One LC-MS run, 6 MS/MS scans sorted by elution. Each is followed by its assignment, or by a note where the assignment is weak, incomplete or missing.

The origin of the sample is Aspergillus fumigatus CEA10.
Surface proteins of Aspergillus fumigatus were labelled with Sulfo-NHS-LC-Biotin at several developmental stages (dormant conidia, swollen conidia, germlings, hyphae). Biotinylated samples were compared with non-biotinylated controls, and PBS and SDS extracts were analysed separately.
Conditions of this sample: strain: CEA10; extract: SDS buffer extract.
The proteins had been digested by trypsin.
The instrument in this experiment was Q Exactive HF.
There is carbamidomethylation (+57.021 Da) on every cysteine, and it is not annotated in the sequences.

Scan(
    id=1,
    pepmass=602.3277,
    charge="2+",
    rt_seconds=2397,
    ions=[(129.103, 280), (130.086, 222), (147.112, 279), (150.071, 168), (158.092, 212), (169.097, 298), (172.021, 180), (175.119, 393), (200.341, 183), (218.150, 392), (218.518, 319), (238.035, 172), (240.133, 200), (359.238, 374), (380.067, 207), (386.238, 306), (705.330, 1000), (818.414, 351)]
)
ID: RYAAQDIPAAK (0.90)
PTMs: none
Molecular formula: C53H86N16O16
Source protein: Large ribosomal subunit protein uL22 (rpl17, Q6MY48)
Fragment matches: y1+ 147.112 | y2+ 218.150 | y4+ 386.238 | b6+ 705.330 | b7+ 818.414 | y1-H2O+ 129.103 | y1-NH3+ 130.086 | internal PA 169.097 | internal PAA 240.133

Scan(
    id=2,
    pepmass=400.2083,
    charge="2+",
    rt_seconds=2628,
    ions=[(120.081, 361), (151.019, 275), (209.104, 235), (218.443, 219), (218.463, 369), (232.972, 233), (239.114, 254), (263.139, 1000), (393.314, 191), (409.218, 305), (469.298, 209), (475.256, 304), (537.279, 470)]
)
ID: VTHAQPF (0.45); else other (0.55)
Fragment matches: y2+ 263.139 | b4+ 409.218 | b5+ 537.279 | internal HA 209.104 | internal TH 239.114 | immonium F 120.081

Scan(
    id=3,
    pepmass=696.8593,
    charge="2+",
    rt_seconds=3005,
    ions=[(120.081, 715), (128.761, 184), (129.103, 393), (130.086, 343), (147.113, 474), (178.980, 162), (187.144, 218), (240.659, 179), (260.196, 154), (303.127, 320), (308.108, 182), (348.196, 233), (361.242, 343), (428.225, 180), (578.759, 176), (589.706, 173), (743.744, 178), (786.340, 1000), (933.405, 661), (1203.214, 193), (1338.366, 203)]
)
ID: [Formyl]-RTAAENDFVTLK (0.85); else other (0.15)
PTMs: formylation on the N-terminus
Molecular formula: C60H97N17O21
Source protein: Keratin, type II cytoskeletal 2 epidermal (KRT2, P35908)
Fragment matches: y1+ 147.113 | y2+ 260.196 | y3+ 361.242 | b4+ 428.225 | b7+ 786.340 | b8+ 933.405 | y1-H2O+ 129.103 | y1-NH3+ 130.086 | immonium F 120.081

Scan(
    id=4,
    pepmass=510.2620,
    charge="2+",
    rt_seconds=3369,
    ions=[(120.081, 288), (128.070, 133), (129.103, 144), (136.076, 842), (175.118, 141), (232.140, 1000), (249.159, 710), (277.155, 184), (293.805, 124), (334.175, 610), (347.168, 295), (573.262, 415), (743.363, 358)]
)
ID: LYGLPEN[Deamidated]GR (0.99)
PTMs: deamidation on N7
Molecular formula: C45H70N12O15
Source protein: Translation elongation factor eEF-1 subunit gamma (KXV57_000840, A0A229XS32)
Fragment matches: y1+ 175.118 | y2+ 232.140 | y3+ 347.168 | y5+ 573.262 | y7+ 743.363 | b2+ 277.155 | b3+ 334.175 | a2+ 249.159 | immonium Y 136.076

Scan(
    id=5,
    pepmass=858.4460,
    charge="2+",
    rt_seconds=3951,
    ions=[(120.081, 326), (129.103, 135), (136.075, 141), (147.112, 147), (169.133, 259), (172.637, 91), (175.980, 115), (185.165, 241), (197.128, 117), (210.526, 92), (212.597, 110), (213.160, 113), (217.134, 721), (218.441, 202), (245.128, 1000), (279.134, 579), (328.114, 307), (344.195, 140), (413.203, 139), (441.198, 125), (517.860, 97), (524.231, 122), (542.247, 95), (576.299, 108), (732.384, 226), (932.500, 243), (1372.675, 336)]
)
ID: FPVPDDITVK[Formyl]QATEK (0.35); else other (0.65)
Fragment matches: y1+ 147.112 | y5+ 576.299 | y6+ 732.384 | y8+ 932.500 | y12+ 1372.675 | b2+ 245.128 | b3+ 344.195 | y1-H2O+ 129.103 | a2+ 217.134 | internal PV-CO 169.133 | internal PV 197.128 | internal PDD 328.114 | internal PDDI 441.198 | internal PVPDD 524.231 | internal PDDIT 542.247 | immonium F 120.081

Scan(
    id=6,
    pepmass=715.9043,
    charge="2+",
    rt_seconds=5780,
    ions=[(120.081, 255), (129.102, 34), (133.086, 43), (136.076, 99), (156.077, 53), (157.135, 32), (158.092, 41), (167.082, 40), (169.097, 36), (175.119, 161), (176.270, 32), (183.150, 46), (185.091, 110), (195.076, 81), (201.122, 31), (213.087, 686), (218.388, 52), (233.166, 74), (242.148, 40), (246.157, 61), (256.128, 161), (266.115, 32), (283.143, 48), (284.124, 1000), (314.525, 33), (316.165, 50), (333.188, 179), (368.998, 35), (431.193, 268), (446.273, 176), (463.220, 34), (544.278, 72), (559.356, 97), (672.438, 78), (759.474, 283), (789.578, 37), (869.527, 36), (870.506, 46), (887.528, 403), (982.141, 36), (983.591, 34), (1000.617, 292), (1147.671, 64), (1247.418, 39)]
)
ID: [Formyl]-SPAFLQSLILSAR (0.85); else other (0.15)
PTMs: formylation on the N-terminus
Molecular formula: C65H107N17O19
Source protein: Nephrocystin 3-like N-terminal domain-containing protein (KXV57_000471, A0A9P8N8D5)
Fragment matches: y1+ 175.119 | y2+ 246.157 | y3+ 333.188 | y4+ 446.273 | y5+ 559.356 | y6+ 672.438 | y7+ 759.474 | y8+ 887.528 | y9+ 1000.617 | y10+ 1147.671 | b2+ 213.087 | b3+ 284.124 | b4+ 431.193 | b5+ 544.278 | y1-NH3+ 158.092 | y3-NH3+ 316.165 | y8-H2O+ 869.527 | y8-NH3+ 870.506 | y9-NH3+ 983.591 | b2-H2O+ 195.076 | b3-H2O+ 266.115 | a2+ 185.091 | a3+ 256.128 | internal PA 169.097 | internal SL 201.122 | internal LQ 242.148 | immonium F 120.081